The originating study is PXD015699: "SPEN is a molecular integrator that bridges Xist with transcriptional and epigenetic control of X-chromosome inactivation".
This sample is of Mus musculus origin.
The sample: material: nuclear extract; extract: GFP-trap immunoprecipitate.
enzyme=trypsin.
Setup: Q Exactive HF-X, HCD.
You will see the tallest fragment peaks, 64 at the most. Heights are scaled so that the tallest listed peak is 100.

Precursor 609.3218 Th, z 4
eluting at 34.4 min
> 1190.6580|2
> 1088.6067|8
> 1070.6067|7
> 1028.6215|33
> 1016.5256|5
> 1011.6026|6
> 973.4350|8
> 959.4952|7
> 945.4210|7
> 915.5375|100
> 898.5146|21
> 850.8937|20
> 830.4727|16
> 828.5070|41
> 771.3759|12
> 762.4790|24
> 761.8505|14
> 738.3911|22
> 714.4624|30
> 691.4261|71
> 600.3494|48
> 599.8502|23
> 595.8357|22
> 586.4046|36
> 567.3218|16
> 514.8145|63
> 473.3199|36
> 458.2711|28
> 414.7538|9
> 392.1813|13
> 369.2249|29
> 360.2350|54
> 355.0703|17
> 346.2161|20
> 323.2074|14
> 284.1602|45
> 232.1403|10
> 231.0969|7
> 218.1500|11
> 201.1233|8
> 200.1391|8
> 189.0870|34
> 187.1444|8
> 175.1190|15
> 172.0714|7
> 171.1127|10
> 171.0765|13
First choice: KVASTLTEEGGGGGGGGGTVAPPKPPR (90%)
PTMs: none | Monoisotopic mass: 2433.2612 Da | Precursor error: -1.3 ppm | Intensity explained: 22% | Protein match: Zinc finger protein 384 (Zfp384, Q3U1E7) | Location: 276-302 | Protein's organism: Mus musculus
Interpreted peaks: 172.0714: GGG internal; 175.1190: y1; 323.2074: PPK internal; 346.2161: y6++; 369.2249: y3; 567.3218: y12++; 595.8357: y13++; 691.4261: y6; 738.3911: y18++; 959.4952: b9; 1016.5256: b10; 1190.6580: y13
Probably co-isolated: STLSNQLLGRK (2+, m/z 608.85): 189.0870: b2; 360.2350: y3; 473.3199: y4; 586.4046: y5; 714.4624: y6; 828.5070: y7; 915.5375: y8; 1028.6215: y9